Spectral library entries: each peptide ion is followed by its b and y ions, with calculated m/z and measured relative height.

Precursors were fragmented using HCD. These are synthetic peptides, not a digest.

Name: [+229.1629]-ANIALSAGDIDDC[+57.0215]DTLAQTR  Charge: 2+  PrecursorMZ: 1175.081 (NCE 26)
- 175.119 (170) y1
- 276.167 (60) y2
- 301.207 (240) b1
- 404.225 (110) y3
- 415.250 (270) b2
- 475.262 (250) y4
- 528.334 (500) b3
- 599.371 (759) b4
- 689.394 (999) y6
- 712.456 (909) b5
- 799.488 (490) b6
- 870.525 (480) b7
- 927.546 (130) b8
- 964.452 (759) y8
- 1042.573 (629) b9
- 1079.479 (589) y9
- 1155.657 (100) b10
- 1194.505 (140) y10
- 1270.684 (350) b11
- 1307.590 (440) y11
- 1385.711 (340) b12
- 1479.638 (230) y13
- 1637.707 (200) y15
- 1660.769 (140) b14
- 1821.828 (80) y17

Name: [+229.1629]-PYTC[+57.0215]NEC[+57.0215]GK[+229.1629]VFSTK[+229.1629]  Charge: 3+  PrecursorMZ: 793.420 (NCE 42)
- 327.223 (70) b1
- 376.276 (999) y1
- 477.323 (509) y2
- 490.286 (819) b2
- 564.355 (839) y3
- 584.379 (70) y6 2+
- 591.334 (360) b3
- 612.889 (70) y7 2+
- 692.905 (80) y8 2+
- 711.424 (729) y4
- 751.365 (160) b4
- 784.884 (250) b9 2+
- 810.492 (320) y5
- 814.448 (60) y10 2+
- 834.418 (50) b10 2+
- 865.408 (210) b5
- 894.463 (70) y11 2+
- 907.952 (60) b11 2+
- 951.468 (70) b12 2+
- 994.450 (210) b6
- 1154.481 (80) b7
- 1211.502 (110) b8

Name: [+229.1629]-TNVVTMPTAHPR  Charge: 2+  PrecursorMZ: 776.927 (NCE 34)
- 175.119 (230) y1
- 272.172 (839) y2
- 331.218 (619) b1
- 409.231 (130) y3
- 445.261 (689) b2
- 544.329 (949) b3
- 641.345 (450) b10 2+
- 643.398 (729) b4
- 678.368 (739) y6
- 744.445 (869) b5
- 809.409 (340) y7
- 875.486 (849) b6
- 910.456 (999) y8
- 1009.525 (809) y9
- 1073.586 (180) b8
- 1108.593 (390) y10
- 1144.623 (450) b9
- 1222.636 (629) y11
- 1281.682 (300) b10

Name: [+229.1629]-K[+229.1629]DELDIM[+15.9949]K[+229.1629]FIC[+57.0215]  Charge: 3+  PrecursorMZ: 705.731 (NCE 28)
- 179.048 (261) y1
- 292.133 (116) y2
- 351.731 (463) b2 2+
- 416.252 (174) b3 2+
- 472.794 (145) b4 2+
- 530.308 (999) b5 2+
- 586.850 (232) b6 2+
- 660.368 (174) b7 2+
- 796.459 (87) y4
- 838.997 (58) b8 2+
- 912.531 (87) b9 2+
- 943.494 (130) y5
- 969.073 (116) b10 2+
- 1056.578 (145) y6
- 1171.605 (29) y7
- 1284.689 (58) y8
- 1413.732 (58) y9

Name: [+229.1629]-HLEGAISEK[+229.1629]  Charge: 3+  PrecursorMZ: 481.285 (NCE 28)
- 240.660 (20) b2 2+
- 296.679 (60) y3 2+
- 305.182 (70) b3 2+
- 333.692 (509) b4 2+
- 353.221 (40) y4 2+
- 367.229 (100) b1
- 369.211 (599) b5 2+
- 376.276 (290) y1
- 425.753 (70) b6 2+
- 469.269 (80) b7 2+
- 480.313 (60) b2
- 505.318 (320) y2
- 592.350 (999) y3
- 609.356 (60) b3
- 666.377 (100) b4
- 705.434 (110) y4
- 737.414 (589) b5
- 833.493 (30) y6
- 850.498 (70) b6